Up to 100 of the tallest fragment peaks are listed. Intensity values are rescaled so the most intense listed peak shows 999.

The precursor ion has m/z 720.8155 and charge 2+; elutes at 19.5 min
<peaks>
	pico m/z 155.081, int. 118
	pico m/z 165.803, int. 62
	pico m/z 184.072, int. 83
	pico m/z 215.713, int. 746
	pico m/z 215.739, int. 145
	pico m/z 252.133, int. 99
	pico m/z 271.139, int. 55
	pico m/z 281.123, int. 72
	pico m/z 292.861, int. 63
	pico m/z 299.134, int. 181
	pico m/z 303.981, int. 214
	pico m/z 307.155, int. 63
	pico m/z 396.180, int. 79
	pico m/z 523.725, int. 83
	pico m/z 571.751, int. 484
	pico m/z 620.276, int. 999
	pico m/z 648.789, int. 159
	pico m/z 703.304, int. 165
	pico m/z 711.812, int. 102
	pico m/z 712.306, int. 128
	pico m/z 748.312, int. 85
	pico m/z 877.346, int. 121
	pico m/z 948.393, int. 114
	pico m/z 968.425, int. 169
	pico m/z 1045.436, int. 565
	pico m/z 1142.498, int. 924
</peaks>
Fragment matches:
620.276,y11++
1142.498,y10
1045.436,y9
571.751,y10++
299.134,b4
648.789,y12++
712.306,parent-NH3++
877.346,y7
155.081,internal GP
948.393,y8
711.812,parent-H2O++
252.133,internal GPP
748.312,y6
184.072,b3-H2O
396.180,b5
281.123,b4-H2O
271.139,a4
Candidates: {"GSGPPPAEEEEGER": 0.99}
Chemical formula: C58H89N17O26
Precursor mass error: -0.0 ppm
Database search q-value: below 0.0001
Source protein: Zinc finger CCCH domain-containing protein 4 (ZC3H4, A0AAA9SY77)
Location: 928-941
Species: Bos taurus

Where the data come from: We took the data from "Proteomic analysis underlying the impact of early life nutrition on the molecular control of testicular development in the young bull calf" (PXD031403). Source organism: Bos taurus. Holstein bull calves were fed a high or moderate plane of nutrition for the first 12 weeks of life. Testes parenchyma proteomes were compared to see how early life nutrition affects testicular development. Sample details: material: testes parenchyma. Protein cleavage by trypsin. Mass spectrometer: Q Exactive. Fragmentation method: HCD.